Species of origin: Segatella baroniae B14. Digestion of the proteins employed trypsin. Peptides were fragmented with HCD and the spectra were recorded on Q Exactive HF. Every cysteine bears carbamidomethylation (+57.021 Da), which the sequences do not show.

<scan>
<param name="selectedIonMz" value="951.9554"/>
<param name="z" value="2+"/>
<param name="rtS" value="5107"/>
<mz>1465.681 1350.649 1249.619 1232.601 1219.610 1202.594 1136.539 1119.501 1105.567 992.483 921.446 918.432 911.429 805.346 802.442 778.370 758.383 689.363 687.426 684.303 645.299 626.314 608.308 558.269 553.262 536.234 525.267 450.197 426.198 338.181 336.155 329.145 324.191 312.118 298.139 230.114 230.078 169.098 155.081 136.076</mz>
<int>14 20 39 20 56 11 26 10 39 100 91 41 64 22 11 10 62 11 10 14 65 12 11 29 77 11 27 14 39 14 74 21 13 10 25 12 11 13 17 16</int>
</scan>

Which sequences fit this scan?
[-17.0265]-QLVNDMNLAYLSGYYR (confidence 99%)

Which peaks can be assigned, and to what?
136.076 = imm Y | 230.078 = int. ND | 324.191 = b3 | 329.145 = int. VND | 338.181 = y2 | 525.267 = a5 | 536.234 = b5-NH3 | 553.262 = b5 | 558.269 = y4 | 645.299 = y5 | 684.303 = b6 | 758.383 = y6 | 911.429 = b8 | 921.446 = y7 | 992.483 = y8 | 1105.567 = y9 | 1202.594 = y10-NH3 | 1219.610 = y10 | 1350.649 = y11 | 1465.681 = y12

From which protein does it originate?
Uncharacterized protein (PBR_0479, D8DZY2), residues 91 to 106.

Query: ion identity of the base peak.
The peak at m/z 992.483 comes from y8, that is, the last 8 residues (AYLSGYYR), charge 1+.

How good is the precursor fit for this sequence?
Calculated m/z 951.9564 implies an error of -1.0 ppm.